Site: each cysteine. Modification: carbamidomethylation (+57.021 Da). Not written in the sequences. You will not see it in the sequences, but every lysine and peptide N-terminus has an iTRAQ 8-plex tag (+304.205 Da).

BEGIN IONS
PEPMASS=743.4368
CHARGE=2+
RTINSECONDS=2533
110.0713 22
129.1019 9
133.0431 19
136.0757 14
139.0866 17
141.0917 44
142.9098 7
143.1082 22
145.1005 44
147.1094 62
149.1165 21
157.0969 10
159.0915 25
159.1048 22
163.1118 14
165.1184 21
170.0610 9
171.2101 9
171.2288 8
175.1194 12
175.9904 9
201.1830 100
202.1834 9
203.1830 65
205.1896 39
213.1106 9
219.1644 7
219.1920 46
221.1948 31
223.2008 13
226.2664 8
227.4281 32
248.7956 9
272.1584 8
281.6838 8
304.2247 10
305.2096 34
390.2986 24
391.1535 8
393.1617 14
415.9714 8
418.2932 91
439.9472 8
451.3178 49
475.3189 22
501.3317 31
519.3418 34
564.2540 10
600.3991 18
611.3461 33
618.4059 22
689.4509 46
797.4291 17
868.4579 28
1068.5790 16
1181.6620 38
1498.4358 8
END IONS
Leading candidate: ITVAWCK
Confidence: 0.99
Modified residues: only the fixed ones
Backbone bonds with an ion: 6 of 6
Observed mass: 1484.859 Da
Residues the ladder does not order: none
Assignments: 133.0431 imm C(cam) | 159.0915 imm W | 272.1584 int TVA | 305.2096 cleaved tag | 390.2986 a1 | 418.2932 b1 | 451.3178 y1 | 501.3317 b2-H2O | 519.3418 b2 | 600.3991 b3-H2O | 611.3461 y2 | 618.4059 b3 | 689.4509 b4 | 797.4291 y3 | 868.4579 y4 | 1068.5790 y6

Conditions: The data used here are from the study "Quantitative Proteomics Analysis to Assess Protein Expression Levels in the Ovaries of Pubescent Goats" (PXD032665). The origin of the sample is Capra hircus. Sample details: strain: Anhui white goat; material: ovary; itraq mix: prepubertal and pubertal ovaries. Peptides were generated by digestion with trypsin. Note that the instrument was Q Exactive HF.